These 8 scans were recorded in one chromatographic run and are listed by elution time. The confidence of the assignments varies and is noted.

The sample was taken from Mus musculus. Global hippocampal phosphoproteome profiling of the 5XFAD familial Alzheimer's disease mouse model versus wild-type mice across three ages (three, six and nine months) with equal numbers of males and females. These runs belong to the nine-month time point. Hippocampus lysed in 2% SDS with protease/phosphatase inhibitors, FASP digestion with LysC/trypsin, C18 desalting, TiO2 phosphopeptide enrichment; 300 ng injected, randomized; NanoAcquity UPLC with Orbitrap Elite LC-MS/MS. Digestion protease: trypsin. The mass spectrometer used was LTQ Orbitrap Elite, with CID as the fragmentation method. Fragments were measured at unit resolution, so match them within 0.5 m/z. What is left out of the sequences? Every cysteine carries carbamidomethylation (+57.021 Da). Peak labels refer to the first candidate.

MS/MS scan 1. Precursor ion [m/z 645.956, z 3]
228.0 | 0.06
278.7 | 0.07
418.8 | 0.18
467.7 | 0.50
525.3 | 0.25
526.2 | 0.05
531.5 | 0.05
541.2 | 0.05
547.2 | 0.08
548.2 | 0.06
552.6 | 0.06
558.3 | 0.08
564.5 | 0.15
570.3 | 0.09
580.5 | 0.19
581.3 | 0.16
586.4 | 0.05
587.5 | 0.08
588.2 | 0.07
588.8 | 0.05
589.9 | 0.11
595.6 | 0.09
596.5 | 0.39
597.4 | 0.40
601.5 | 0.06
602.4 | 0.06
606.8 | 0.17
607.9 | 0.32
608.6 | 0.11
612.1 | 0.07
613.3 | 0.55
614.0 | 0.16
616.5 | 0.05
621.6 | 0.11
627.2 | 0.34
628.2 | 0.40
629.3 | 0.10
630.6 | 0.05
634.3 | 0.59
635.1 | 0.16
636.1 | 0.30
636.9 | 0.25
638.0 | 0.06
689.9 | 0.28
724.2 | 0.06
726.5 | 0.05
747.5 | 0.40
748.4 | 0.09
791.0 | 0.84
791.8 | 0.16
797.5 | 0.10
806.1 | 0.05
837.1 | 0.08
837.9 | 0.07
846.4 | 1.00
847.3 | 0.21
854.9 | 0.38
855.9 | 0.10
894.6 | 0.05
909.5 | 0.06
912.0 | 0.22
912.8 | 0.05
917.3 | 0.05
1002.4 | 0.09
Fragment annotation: y_5++ 278.7 | y_8++ 467.7 | y_9++ 525.3 | y_10++ 589.9 | y_12++ 689.9 | y_13++ 747.5 | y_14++ 791.0 | y_15++ 854.9 | y_15+++ 570.3 | y_16++ 912.0 | y_16+++ 608.6 | b_2+ 228.0 | b_5+ 558.3 | b_9+ 1002.4 | y_8-H3PO4++ 418.8 | y_11-H3PO4++ 597.4 | y_15-H3PO4++ 806.1 | b_6-H2O+ 627.2 | b_6-NH3+ 628.2 | p-H3PO4+++ 613.3 | b_6-NH3+ iso1 629.3
Candidates, best first:
* LNQSDSIEDPNS[Phospho]PAGRR	very strong, 99%

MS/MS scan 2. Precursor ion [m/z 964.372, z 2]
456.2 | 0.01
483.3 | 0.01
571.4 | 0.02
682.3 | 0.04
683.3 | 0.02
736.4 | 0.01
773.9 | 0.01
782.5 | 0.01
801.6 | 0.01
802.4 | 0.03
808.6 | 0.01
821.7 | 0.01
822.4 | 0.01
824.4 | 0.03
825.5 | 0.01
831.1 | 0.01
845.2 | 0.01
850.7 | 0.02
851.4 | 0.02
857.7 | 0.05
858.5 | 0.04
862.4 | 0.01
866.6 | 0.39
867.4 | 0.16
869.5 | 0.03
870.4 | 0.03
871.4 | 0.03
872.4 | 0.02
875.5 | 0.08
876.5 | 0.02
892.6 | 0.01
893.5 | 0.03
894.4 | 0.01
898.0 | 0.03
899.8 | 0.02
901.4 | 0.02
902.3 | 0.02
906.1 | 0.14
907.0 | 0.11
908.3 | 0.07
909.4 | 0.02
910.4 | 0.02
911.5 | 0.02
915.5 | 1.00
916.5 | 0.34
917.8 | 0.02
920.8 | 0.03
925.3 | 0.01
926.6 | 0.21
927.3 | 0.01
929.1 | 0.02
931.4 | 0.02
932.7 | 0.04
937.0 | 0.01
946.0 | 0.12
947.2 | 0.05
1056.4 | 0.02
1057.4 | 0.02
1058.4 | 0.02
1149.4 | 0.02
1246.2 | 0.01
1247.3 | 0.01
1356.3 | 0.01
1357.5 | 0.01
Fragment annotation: y_6+ 682.3 | y_8+ 908.3 | y_9-H2O+ 1057.4 | y_16-H2O++ 906.1 | p-H3PO4++ 915.5 | y_6+ iso1 683.3 | y_8+ iso1 909.4
Candidates, best first:
* VQLCGAGS[Phospho]S[Phospho]PEPEHGSR	strong, 90%

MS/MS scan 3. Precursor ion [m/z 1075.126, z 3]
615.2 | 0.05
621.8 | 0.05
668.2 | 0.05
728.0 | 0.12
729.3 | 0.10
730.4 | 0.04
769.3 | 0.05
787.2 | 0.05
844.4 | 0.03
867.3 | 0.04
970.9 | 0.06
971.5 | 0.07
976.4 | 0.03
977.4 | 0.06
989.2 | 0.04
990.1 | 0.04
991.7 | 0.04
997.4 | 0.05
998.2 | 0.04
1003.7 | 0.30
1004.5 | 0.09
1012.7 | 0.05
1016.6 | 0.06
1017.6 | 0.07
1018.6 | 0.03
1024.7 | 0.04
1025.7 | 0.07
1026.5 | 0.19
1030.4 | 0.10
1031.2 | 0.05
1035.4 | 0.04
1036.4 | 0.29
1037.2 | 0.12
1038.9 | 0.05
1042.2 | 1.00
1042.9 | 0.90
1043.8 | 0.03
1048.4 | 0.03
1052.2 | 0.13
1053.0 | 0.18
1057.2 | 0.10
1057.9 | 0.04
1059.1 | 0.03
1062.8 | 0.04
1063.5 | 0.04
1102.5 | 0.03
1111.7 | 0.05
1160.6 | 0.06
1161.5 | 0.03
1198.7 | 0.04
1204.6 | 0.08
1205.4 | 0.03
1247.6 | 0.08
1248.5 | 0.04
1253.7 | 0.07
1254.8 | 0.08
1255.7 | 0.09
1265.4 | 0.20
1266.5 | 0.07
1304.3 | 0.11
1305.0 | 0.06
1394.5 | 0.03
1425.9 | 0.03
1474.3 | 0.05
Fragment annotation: y_5+ 615.2 | y_8+ 1048.4 | y_17++ 1053.0 | y_8-H2O+ 1030.4 | y_22-H3PO4++ 1255.7 | b_26-H3PO4++ 1425.9 | y_27-H2O+++ or y_27-NH3+++ 1036.4 | p-H3PO4+++ 1042.9
Candidates, best first:
* VDNSSLTGESEPQTRSPECTHES[Phospho]PLETR	moderate, 75%
* VDNSSLTGESEPQTRS[Phospho]PECTHESPLETR	very weak, 10%
* other	very weak, 15%
Positional isomers that this scan does not fully resolve.

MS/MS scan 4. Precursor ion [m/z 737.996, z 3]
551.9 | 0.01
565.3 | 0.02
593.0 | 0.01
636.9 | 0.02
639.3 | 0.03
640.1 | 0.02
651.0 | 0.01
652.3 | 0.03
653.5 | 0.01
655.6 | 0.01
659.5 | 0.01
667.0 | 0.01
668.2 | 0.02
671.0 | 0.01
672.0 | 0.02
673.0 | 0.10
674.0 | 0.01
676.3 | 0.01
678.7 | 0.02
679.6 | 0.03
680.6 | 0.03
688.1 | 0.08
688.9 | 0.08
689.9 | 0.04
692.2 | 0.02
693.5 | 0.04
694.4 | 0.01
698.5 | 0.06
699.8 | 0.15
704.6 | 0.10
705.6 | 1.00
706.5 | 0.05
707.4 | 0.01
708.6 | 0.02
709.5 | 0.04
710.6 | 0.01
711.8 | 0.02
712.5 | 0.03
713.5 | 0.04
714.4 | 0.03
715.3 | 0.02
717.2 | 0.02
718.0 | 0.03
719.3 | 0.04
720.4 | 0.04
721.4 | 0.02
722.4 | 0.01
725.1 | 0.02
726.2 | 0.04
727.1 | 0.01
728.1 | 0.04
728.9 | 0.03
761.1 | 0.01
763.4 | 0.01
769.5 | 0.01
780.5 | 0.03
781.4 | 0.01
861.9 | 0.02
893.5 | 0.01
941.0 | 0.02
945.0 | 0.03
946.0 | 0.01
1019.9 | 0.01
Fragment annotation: y_6+ 652.3 | y_7+ 780.5 | y_17++ 945.0 | p-H3PO4+++ 705.6 | y_6+ iso1 653.5 | y_7+ iso1 781.4
Candidates, best first:
* S[Phospho]RPSS[Phospho]DLNNSTLQSPAHLK	very weak, 30%
* S[Phospho]RPS[Phospho]SDLNNSTLQSPAHLK	very weak, 30%
* SRPS[Phospho]S[Phospho]DLNNSTLQSPAHLK	very weak, 15%
* other	very weak, 25%
Positional isomers that this scan does not fully resolve.

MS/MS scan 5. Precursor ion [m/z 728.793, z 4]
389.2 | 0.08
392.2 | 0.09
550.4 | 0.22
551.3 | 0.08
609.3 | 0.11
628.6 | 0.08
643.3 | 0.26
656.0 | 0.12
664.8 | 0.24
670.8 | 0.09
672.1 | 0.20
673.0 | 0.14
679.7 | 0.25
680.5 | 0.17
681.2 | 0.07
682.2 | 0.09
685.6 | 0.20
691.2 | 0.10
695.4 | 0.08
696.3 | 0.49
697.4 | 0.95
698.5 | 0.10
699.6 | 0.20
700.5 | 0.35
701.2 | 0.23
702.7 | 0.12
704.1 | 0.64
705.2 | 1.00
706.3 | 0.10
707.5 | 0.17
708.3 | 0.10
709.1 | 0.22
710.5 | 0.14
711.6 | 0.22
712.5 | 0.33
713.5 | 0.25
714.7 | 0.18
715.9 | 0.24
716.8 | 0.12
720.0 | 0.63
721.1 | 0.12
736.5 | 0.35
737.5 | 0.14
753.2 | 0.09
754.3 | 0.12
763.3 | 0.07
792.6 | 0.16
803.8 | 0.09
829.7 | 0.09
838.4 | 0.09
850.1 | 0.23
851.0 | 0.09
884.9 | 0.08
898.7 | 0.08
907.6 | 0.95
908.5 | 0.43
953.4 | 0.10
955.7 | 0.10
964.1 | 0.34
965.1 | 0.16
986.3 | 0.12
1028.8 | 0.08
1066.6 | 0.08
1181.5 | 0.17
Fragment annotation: y_6+ 710.5 | y_13++ 736.5 | y_15++ 850.1 | y_16++ 907.6 | y_17++ 964.1 | b_8+ 986.3 | b_18++ 1066.6 | y_7-H2O+ 763.3 | b_3-NH3+ 389.2 | b_6-H2O+ 753.2 | b_12-H2O++ 712.5 | y_11++ or y_17+++ 643.3 | p-H3PO4++++ 704.1
Candidates, best first:
* MNCS[Phospho]PTSQIDNIGEEEMDASTTHHK	moderate, 65%
* MNCSPTS[Phospho]QIDNIGEEEMDASTTHHK	very weak, 20%
* other	very weak, 15%
Positional isomers that this scan does not fully resolve.

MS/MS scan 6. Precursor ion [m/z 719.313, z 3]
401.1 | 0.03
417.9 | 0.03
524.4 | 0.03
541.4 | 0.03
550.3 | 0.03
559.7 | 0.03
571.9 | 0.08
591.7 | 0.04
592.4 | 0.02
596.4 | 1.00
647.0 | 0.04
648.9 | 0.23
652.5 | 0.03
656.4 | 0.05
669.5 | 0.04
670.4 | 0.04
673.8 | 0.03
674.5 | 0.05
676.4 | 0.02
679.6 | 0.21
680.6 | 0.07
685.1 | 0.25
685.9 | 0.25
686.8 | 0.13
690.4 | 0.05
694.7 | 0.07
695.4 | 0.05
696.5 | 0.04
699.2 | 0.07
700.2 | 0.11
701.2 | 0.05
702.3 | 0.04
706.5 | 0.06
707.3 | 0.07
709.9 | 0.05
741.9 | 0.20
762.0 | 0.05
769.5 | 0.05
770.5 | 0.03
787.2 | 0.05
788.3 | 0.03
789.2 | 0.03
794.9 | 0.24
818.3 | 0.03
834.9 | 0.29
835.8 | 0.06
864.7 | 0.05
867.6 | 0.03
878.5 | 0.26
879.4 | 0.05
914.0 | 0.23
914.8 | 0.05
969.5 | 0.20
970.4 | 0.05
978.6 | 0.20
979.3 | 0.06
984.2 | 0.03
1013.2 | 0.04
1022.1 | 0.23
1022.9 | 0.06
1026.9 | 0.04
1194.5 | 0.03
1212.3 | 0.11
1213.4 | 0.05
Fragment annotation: y_11++ 685.1 | y_12++ 741.9 | y_13++ 834.9 | y_14++ 878.5 | y_15++ 914.0 | y_16++ 978.6 | y_17++ 1022.1 | b_4+ 401.1 | b_10++ 571.9 | y_16-H2O++ 969.5 | b_7-H2O+ 769.5 | b_7-H2O+ iso1 770.5
Candidates, best first:
* ISEASWLPEEHY[Phospho]SSSPEK	weak, 50%
* ISEASWLPEEHYSSS[Phospho]PEK	very weak, 30%
* ISEASWLPEEHYSS[Phospho]SPEK	very weak, 10%
* ISEASWLPEEHYS[Phospho]SSPEK	very weak, 5%
Positional isomers that this scan does not fully resolve.

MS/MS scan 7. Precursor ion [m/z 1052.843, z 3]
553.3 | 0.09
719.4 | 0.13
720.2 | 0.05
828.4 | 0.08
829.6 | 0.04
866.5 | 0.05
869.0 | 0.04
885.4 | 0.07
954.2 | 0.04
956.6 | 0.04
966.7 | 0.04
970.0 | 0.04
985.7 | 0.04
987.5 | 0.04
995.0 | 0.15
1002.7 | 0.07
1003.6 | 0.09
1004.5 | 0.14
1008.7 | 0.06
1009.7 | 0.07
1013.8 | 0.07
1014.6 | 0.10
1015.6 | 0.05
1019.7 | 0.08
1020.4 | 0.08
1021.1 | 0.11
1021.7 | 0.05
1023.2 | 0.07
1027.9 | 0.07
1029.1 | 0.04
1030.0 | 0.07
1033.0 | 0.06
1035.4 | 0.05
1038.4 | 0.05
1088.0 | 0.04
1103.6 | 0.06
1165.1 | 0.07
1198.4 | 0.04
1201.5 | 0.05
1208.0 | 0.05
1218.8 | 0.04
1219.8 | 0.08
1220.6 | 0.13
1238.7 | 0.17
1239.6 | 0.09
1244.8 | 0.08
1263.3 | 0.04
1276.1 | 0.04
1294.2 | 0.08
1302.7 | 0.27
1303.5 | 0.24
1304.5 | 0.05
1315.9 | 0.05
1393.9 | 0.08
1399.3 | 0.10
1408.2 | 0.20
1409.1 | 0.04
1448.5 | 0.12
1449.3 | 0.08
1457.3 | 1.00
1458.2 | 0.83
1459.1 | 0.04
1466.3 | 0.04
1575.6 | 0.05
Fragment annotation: y_5+ 553.3 | y_7+ 828.4 | y_8+ 956.6 | y_17++ 970.0 | y_22++ 1219.8 | b_7+ 719.4 | b_11+ 1103.6 | b_22++ 1165.1 | b_23++ 1238.7 | b_24++ 1302.7 | b_27++ 1457.3 | b_9-H2O+ 885.4 | b_12-NH3+ 1201.5 | b_16-H3PO4+ 1575.6 | p-H3PO4+++ 1020.4 | b_7+ iso1 720.2 | y_7+ iso1 829.6
Candidates, best first:
* VQPPSPLPSSIDSNSS[Phospho]PEEATQFQPIVPK	weak, 50%
* VQPPSPLPSSIDSNS[Phospho]SPEEATQFQPIVPK	very weak, 15%
* VQPPSPLPSSIDSNSSPEEAT[Phospho]QFQPIVPK	very weak, 10%
* VQPPSPLPSSIDS[Phospho]NSSPEEATQFQPIVPK	very weak, 10%
Positional isomers that this scan does not fully resolve.

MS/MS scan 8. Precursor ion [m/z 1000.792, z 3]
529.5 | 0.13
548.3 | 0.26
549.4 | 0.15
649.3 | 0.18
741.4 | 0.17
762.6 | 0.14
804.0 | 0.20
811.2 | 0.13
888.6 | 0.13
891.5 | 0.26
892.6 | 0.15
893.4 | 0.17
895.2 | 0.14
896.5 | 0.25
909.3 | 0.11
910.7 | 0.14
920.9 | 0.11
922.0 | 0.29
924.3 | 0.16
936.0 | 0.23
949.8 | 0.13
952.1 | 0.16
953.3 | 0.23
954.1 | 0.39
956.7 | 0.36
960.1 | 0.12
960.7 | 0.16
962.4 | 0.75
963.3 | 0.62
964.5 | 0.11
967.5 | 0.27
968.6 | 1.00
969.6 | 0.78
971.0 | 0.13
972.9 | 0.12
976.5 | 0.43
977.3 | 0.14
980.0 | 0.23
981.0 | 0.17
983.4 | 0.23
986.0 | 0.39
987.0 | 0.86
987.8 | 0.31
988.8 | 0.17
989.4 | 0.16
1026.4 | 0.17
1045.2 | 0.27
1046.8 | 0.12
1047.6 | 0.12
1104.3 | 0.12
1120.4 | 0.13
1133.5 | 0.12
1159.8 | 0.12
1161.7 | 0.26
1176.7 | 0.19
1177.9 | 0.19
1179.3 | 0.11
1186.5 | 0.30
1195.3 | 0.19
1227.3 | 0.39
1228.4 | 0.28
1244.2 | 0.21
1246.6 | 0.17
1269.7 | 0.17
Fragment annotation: y_5+ 548.3 | y_6+ 649.3 | y_7+ 762.6 | y_8+ 891.5 | y_9+ 962.4 | y_20++ 1047.6 | y_23++ 1195.3 | b_22++ 1176.7 | b_23++ 1227.3 | b_9-H3PO4+ 896.5 | b_10-H3PO4+ 967.5 | b_19-H3PO4++ 971.0 | y_8+ iso1 892.6
Candidates, best first:
* DSELS[Phospho]PPTSAPSLVSFDDLAELTGQDTK	moderate, 70%
* DS[Phospho]ELSPPTSAPSLVSFDDLAELTGQDTK	very weak, 10%
* other	very weak, 20%
Positional isomers that this scan does not fully resolve.